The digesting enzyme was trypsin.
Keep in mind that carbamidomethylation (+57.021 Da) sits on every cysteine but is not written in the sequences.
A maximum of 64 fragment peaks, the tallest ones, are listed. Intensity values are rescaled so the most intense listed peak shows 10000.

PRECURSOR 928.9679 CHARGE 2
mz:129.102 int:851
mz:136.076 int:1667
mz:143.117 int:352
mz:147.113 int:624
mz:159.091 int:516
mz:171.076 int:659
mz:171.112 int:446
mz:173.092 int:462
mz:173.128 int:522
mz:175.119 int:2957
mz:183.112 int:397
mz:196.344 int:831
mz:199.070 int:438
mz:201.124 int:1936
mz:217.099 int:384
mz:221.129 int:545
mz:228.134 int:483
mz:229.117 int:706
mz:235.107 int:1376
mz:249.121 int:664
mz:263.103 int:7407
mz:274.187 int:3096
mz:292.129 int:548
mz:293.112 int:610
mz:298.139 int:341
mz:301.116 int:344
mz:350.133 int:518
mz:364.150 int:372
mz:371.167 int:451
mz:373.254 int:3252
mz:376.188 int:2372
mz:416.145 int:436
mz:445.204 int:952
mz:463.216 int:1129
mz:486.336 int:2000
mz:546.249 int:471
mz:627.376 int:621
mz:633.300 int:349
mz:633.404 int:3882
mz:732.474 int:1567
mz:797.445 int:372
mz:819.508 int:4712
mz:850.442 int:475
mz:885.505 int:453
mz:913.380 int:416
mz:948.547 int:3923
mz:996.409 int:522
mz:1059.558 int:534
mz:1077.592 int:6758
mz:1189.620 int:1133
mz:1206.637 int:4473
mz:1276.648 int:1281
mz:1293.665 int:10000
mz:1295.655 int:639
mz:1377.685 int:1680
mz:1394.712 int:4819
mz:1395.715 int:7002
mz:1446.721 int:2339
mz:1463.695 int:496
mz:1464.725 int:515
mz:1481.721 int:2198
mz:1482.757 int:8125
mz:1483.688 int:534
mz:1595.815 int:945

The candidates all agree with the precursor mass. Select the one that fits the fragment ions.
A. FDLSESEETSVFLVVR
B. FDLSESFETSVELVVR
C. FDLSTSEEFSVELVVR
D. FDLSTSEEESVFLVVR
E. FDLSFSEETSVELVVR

(D)
Match counts for b and y ions: 12 for A, 9 for B, 13 for C, 15 for D and 9 for E.

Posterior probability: 99%
Labelled peaks: LS-CO internal (173.128) | y1 (175.119) | LS-H2O internal (183.112) | LS internal (201.124) | DL internal (229.117) | a2 (235.107) | b2 (263.103) | y2 (274.187) | y3 (373.254) | b3 (376.188) | b4-H2O (445.204) | b4 (463.216) | y4 (486.336) | b5-H2O (546.249) | y5 (633.404) | y6 (732.474) | y7 (819.508) | y8 (948.547) | y9 (1077.592) | y10-NH3 (1189.620) | y10 (1206.637) | y11-NH3 (1276.648) | y11 (1293.665) | y12-NH3 (1377.685) | y12 (1394.712) | y12 isotope (1395.715) | y13-NH3 (1464.725)